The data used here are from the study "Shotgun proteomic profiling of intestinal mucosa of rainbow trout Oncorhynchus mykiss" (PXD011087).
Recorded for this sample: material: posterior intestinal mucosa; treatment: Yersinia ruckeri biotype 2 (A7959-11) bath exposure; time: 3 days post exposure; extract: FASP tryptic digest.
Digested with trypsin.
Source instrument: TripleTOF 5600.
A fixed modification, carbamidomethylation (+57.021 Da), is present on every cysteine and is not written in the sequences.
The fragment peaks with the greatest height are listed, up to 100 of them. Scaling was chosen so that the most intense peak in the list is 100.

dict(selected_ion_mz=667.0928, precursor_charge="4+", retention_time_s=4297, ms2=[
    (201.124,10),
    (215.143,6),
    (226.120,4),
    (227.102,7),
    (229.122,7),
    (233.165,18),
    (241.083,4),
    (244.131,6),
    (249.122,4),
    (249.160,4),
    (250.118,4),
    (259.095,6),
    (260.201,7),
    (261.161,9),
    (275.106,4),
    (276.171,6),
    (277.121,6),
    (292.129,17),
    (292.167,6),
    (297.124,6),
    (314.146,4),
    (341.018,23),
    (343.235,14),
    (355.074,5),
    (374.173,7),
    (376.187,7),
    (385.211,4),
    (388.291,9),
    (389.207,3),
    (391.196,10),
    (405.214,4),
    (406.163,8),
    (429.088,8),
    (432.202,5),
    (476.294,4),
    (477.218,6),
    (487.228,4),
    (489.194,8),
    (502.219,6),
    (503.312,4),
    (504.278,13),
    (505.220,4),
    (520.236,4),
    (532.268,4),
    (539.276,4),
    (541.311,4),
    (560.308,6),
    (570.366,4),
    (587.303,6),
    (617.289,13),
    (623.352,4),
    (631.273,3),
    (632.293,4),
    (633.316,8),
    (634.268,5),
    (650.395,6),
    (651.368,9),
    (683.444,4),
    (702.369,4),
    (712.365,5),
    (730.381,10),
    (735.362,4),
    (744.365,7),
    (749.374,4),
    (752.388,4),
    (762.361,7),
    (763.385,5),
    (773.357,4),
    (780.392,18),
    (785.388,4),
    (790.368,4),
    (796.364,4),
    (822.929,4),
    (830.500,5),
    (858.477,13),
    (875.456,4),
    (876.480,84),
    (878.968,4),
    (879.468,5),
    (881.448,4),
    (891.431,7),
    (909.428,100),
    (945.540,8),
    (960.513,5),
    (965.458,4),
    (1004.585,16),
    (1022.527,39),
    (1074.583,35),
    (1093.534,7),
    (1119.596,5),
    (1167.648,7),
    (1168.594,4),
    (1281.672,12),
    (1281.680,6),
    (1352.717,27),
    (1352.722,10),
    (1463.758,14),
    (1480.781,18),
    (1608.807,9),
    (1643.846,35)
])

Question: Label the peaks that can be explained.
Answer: 909.428 is b7, 876.480 is y7, 1022.527 is b8, 1643.846 is y13, 780.392 is b6, 233.165 is IF-28 internal, 1480.781 is y12, 292.129 is YQ internal, 1004.585 is y8, 1463.758 is y12-17, 504.278 is b4, 617.289 is PEFDK internal, 858.477 is y7-18, 1352.722 is y11, 391.196 is b3, 730.381 is PEFDKL internal, 388.291 is y3, 261.161 is IF internal, 406.163 is FEE internal, 227.102 is PE internal, 260.201 is y2, 1167.648 is y9, 376.187 is DIF internal, 891.431 is b7-18, 374.173 is b3-17, 276.171 is b2, 277.121 is FE internal, 292.167 is YK internal, 1281.680 is y10, 259.095 is EE internal, 244.131 is b4-17^2+, 650.395 is y5, 879.468 is y14^2+ iso1, 314.146 is QAN internal, 503.312 is y4, 241.083 is EE-18 internal, 249.122 is FE-28 internal, 405.214 is IYQ internal, 878.968 is y14^2+

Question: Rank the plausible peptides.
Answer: FKDIFEEIYQANYKPEFDKLK
ID confidence: 99%
Also possible: nothing close